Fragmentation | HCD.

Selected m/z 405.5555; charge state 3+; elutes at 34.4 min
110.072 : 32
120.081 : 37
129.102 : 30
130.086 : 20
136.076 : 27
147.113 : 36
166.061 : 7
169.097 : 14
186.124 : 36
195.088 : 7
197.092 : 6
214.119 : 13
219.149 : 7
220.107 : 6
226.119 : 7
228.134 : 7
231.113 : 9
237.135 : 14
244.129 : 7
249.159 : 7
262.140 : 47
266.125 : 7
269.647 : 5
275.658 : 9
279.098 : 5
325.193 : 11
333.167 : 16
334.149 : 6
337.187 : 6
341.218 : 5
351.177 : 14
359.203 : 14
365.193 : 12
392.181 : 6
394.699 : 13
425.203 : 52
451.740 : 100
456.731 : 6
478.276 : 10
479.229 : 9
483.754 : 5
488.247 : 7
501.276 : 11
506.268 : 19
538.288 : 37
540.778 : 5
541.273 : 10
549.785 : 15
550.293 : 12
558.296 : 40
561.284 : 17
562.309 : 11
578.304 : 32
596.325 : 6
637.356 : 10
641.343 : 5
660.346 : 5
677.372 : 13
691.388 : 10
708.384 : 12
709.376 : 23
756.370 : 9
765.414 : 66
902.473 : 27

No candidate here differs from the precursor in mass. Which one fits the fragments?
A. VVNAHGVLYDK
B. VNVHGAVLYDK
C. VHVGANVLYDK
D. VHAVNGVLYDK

B.

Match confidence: 0.99
Labelled peaks:
147.113  y1 +K
262.140  y2 +D
425.203  y3 +Y
538.288  y4 +L
269.647  y4++
637.356  y5 +V
765.414  y7 +GA
902.473  y8 +H
451.740  y8++
501.276  y9++ +V
558.296  y10++ +N
214.119  b2 +VN
578.304  b6
677.372  b7 +V
129.102  y1-H2O
130.086  y1-NH3
244.129  y2-H2O
549.785  y10-NH3++
197.092  b2-NH3
561.284  b6-NH3
660.346  b7-NH3
186.124  a2
195.088  int. HG
228.134  int. GAV
237.135  int. VH
266.125  int. HGA
279.098  int. YD
341.218  int. GAVL
351.177  int. NVH
365.193  int. VHGA
392.181  int. LYD
110.072  imm(H)
136.076  imm(Y)